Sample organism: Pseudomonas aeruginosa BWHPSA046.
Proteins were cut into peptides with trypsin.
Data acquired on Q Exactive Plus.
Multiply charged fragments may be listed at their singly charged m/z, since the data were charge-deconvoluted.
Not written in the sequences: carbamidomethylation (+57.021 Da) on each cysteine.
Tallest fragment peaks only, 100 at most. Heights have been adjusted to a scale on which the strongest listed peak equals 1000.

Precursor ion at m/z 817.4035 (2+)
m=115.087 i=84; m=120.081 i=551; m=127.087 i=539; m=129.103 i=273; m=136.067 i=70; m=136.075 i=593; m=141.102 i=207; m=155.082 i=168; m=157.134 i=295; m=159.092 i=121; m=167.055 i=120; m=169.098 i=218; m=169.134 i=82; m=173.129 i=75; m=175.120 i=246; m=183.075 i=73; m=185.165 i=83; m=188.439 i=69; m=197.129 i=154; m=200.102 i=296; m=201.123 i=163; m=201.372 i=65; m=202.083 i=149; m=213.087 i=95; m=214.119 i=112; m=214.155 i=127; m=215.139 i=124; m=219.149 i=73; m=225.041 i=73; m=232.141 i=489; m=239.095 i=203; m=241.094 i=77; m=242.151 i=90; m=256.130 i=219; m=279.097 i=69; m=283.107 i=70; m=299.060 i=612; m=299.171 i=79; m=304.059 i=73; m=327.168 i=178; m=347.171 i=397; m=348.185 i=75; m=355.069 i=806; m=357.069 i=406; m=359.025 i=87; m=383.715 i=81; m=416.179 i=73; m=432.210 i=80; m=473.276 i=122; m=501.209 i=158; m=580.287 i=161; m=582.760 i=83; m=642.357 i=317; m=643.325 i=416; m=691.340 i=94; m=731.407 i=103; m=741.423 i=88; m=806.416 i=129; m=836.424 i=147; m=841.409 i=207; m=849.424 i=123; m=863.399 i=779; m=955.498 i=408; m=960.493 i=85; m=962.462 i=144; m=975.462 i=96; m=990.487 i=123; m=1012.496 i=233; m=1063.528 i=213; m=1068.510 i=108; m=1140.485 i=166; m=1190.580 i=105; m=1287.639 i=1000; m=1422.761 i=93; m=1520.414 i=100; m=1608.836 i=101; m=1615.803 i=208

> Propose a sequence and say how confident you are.
QAFPDLVGYPQADGR (98%)

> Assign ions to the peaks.
120.081 -> immonium F, 136.075 -> immonium Y, 175.120 -> y1, 183.075 -> b2-NH3, 200.102 -> b2, 232.141 -> y2, 347.171 -> b3, 432.210 -> y8 2+, 643.325 -> y6, 863.399 -> y8, 962.462 -> y9, 1190.580 -> y11, 1287.639 -> b12

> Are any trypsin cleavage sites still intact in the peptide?
None present.